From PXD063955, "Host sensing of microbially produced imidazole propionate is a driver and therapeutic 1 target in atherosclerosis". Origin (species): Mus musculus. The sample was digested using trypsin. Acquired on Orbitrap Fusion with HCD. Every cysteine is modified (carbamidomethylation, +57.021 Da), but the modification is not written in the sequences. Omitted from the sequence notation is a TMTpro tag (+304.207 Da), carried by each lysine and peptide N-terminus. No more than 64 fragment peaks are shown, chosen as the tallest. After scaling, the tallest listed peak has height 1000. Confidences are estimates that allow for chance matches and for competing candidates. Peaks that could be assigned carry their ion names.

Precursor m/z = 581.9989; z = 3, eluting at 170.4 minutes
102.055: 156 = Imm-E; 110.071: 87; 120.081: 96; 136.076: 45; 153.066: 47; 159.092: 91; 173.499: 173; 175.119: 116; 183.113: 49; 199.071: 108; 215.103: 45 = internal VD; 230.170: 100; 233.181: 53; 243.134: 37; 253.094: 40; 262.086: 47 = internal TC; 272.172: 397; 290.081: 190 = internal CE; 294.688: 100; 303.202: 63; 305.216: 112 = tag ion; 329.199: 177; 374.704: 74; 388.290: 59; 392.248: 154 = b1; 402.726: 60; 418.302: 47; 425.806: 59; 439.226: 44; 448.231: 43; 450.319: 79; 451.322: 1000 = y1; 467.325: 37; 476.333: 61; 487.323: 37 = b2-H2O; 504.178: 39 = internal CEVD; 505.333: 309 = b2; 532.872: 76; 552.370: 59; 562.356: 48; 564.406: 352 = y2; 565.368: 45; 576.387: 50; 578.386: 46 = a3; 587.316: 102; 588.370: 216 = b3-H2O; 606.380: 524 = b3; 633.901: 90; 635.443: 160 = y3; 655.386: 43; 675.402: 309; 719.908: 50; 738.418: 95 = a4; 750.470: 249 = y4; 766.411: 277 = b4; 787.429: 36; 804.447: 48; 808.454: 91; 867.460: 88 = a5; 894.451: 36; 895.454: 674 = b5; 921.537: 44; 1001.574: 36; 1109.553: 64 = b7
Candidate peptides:
  SLTCEVDALK - 0.99
Monoisotopic mass: 1742.9734 Da; Mass error: +0.9 ppm; Explained intensity: 58%; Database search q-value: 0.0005; Protein: Vimentin (Vim, P20152); Organism: Mus musculus; Order not shown by the fragments: none